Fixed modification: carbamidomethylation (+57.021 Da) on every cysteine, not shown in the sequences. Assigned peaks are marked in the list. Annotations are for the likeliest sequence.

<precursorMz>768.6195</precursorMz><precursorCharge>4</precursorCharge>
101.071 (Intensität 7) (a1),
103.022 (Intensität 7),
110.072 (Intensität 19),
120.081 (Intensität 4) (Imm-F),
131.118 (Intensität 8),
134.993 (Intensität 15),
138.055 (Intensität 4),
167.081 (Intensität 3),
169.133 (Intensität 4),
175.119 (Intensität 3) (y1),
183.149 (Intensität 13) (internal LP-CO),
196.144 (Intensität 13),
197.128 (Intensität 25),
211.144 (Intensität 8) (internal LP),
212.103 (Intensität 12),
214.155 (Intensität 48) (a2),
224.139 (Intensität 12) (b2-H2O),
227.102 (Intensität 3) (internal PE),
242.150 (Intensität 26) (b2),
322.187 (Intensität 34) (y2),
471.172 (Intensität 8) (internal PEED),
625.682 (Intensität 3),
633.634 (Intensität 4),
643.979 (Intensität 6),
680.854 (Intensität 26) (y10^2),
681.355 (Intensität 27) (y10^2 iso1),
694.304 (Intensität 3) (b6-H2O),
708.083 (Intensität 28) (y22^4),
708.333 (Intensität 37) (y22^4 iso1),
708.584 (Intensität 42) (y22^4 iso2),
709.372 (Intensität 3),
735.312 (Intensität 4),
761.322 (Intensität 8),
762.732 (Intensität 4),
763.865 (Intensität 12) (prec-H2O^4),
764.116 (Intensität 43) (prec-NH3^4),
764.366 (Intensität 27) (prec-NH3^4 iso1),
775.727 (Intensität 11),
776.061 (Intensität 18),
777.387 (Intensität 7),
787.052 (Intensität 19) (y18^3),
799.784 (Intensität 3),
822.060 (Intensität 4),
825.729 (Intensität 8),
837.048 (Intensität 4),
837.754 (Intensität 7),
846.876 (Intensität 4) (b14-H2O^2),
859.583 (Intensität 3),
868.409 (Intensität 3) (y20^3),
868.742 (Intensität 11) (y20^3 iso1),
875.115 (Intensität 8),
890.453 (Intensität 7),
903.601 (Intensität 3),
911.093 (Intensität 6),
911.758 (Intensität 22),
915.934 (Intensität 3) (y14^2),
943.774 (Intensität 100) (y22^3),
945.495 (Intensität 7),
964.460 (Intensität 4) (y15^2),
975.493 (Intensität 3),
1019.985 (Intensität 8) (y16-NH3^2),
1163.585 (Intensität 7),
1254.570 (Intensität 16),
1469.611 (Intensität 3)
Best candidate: QLPEEDFRQPPEEDLRWLPEEDFR as its M+1 isotope
Conf.: 90%
Other candidates: none in contention
Modifications: none | Calculated mass: 3069.4468 Da | Matched intensity: 66% | Protein match: RNA-binding protein 12B (RBM12B, Q8IXT5) | Location: 645-668 | Residues whose order the peaks leave open: Q1-L2, P3-E4, E5-D6, F7-Q9, P11-D14, L15-D22

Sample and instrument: Organism(s): Homo sapiens. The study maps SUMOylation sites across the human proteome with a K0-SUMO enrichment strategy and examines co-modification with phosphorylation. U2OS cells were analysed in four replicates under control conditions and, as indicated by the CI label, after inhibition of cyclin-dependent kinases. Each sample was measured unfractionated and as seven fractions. The sample: strain: U2OS; material: cells; extract: SUMO-modified peptides enriched; method: Q Exactive HF, unfractionated; fraction: unfractionated. The digest was prepared with trypsin. Tandem mass spectra were obtained by HCD.